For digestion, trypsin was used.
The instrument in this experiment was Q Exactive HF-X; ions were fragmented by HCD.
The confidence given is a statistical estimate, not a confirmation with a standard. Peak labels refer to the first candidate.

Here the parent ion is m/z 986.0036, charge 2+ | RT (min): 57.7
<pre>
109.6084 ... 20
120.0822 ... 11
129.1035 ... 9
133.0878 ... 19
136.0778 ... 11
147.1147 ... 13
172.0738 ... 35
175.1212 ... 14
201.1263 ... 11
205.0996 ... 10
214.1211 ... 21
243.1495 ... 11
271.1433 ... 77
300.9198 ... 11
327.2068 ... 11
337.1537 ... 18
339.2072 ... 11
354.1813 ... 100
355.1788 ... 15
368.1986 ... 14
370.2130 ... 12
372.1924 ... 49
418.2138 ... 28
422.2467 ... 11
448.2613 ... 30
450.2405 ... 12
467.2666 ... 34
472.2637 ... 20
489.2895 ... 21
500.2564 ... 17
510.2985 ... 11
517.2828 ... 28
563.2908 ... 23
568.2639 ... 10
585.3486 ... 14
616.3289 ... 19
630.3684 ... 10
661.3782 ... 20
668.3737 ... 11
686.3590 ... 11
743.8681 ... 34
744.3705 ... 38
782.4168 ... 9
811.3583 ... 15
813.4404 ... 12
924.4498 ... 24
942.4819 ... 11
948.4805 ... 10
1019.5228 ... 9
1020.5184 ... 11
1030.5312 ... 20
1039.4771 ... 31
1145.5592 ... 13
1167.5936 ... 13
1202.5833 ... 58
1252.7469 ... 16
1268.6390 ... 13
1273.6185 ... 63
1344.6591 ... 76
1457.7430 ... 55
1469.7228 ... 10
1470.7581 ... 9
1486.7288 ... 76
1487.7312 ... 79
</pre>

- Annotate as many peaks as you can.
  [(147.1147, "y1"), (448.2613, "y4"), (563.2908, "y5"), (813.4404, "y7"), (942.4819, "y8"), (1486.7288, "y12"), (743.8681, "y12++"), (172.0738, "b2"), (271.1433, "b3"), (372.1924, "b4"), (129.1035, "y1-H2O"), (354.1813, "b4-H2O"), (467.2666, "b5-H2O"), (243.1495, "a3"), (472.2637, "internal IPFN"), (811.3583, "internal PFNWEH"), (120.0822, "immonium F"), (744.3705, "y12++ isotope"), (1487.7312, "y12 isotope")]

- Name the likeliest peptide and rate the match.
  NGVTIPFNWEHIN(deam)GPFK [secure]

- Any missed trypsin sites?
  None.